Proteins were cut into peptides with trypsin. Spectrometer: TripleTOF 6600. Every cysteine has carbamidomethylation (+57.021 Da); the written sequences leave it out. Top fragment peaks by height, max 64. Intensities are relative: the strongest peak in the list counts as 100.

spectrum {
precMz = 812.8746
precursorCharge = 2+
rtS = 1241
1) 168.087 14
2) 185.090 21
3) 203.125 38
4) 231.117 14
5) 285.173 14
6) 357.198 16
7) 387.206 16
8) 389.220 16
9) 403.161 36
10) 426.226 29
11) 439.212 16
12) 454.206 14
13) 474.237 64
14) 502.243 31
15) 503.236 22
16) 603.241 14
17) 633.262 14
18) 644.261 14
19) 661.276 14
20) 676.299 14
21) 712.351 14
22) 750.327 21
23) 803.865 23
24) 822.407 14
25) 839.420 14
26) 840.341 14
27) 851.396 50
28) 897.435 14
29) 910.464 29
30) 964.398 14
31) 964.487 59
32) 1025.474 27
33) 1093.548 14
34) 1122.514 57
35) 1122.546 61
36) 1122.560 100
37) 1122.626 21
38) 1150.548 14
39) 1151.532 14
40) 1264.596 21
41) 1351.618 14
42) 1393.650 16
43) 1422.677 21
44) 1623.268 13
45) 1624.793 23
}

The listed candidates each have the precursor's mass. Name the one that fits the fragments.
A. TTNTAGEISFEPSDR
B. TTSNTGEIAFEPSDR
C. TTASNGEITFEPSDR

C (TTASNGEITFEPSDR).

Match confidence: 0.99
Peak annotations:
mz,ion
474.237,y4
750.327,y6
851.396,y7
964.487,y8
1150.548,y10
1264.596,y11
1351.618,y12
676.299,y12^2
1422.677,y13
661.276,b7
1151.532,b11
185.090,b2-H2O
644.261,b7-NH3
803.865,parent-H2O^2